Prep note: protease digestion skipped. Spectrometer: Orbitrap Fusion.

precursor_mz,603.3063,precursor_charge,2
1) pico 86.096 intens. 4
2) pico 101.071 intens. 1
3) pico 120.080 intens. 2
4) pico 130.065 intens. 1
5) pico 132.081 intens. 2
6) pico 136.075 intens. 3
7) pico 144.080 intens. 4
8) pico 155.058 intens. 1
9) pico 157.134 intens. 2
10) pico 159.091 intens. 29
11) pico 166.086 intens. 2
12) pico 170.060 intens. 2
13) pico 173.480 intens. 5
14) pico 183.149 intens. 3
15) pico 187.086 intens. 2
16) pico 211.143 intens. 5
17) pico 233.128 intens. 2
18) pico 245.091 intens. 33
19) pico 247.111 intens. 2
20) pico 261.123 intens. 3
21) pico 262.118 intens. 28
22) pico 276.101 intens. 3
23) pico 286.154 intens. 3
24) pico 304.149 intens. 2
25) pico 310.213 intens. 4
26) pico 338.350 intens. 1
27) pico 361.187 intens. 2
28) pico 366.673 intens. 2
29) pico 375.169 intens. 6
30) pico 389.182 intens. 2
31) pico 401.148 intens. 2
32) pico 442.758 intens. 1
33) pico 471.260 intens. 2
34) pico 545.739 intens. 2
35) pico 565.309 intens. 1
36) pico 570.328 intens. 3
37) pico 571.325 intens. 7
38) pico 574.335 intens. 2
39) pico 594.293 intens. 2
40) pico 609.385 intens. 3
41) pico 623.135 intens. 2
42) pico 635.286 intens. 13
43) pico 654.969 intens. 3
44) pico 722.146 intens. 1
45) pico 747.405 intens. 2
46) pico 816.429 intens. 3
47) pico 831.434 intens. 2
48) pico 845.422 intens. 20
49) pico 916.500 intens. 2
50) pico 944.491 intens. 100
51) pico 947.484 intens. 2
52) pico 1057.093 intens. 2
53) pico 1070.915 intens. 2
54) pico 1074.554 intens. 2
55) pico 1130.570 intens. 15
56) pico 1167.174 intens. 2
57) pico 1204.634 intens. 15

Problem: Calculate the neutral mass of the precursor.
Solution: 1204.598 Da, where the mass equals 2 times (m/z − 1.00728).

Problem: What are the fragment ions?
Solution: 262.118: y2, 361.187: y3, 571.325: y5, 831.434: y7, 247.111: b2, 375.169: b3, 635.286: b5, 845.422: b7, 944.491: b8, 1130.570: b9, 916.500: a8, 594.293: prec-H2O^2, 183.149: int(PL-CO), 211.143: int(PL), 233.128: int(PY-CO), 261.123: int(PY), 276.101: int(M[+15.9949]Q), 286.154: int(VW), 310.213: int(PLV), 389.182: int(QPY), 471.260: int(PYPL), 570.328: int(PYPLV), 86.096: imm. L/I, 101.071: imm. Q, 136.075: imm. Y, 159.091: imm. W

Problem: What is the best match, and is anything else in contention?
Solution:
- VM[+15.9949]QPYPLVWG - very strong, 99%

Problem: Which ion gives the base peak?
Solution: Ion: b8. m/z: 944.491. Corresponds to the first 8 residues (VMQPYPLV), charge 1+.

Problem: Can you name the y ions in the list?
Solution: y2, y3, y5 and y7.

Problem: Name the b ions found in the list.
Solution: b2, b3, b5, b7, b8 and b9.

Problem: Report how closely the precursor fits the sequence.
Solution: Theoretical m/z 603.3048; mass error +2.5 ppm.